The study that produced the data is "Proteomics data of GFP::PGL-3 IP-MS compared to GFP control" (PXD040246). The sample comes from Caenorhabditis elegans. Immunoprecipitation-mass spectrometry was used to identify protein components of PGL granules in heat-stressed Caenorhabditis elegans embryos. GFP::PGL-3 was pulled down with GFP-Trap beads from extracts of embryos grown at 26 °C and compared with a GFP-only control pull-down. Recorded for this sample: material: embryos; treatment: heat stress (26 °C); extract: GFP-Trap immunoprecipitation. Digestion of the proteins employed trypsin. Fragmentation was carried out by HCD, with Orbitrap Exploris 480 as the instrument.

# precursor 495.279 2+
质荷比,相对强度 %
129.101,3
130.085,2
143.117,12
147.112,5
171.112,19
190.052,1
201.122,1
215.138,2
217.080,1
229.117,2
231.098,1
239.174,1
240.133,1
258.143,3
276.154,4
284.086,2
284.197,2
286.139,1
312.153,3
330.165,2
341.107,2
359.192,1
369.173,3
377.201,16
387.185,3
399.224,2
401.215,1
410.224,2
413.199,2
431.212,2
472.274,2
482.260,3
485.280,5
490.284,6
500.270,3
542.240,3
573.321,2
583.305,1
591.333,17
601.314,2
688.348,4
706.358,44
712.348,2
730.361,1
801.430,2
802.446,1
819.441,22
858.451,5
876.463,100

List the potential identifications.
IGIDTLTEK [confident, 99%]

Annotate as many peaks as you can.
129.101 y(1)-H2O
130.085 y(1)-NH3
143.117 a(2)
147.112 y(1)
171.112 b(2)
201.122 internal ID-CO
215.138 internal TL
217.080 internal DT
229.117 internal ID
231.098 internal TE
258.143 y(2)-H2O
276.154 y(2)
284.197 b(3)
286.139 internal GID
312.153 internal IDT-H2O
330.165 internal IDT
359.192 y(3)-H2O
377.201 y(3)
387.185 internal GIDT
399.224 b(4)
401.215 y(7)-H2O²⁺
410.224 y(7)²⁺
431.212 internal DTLT
472.274 y(4)-H2O
482.260 b(5)-H2O
490.284 y(4)
500.270 b(5)
573.321 y(5)-H2O
591.333 y(5)
688.348 y(6)-H2O
706.358 y(6)
801.430 y(7)-H2O
819.441 y(7)
858.451 y(8)-H2O
876.463 y(8)

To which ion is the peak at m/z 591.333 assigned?
The ion y(5) accounts for m/z 591.333: the last 5 residues (TLTEK), charge 1+.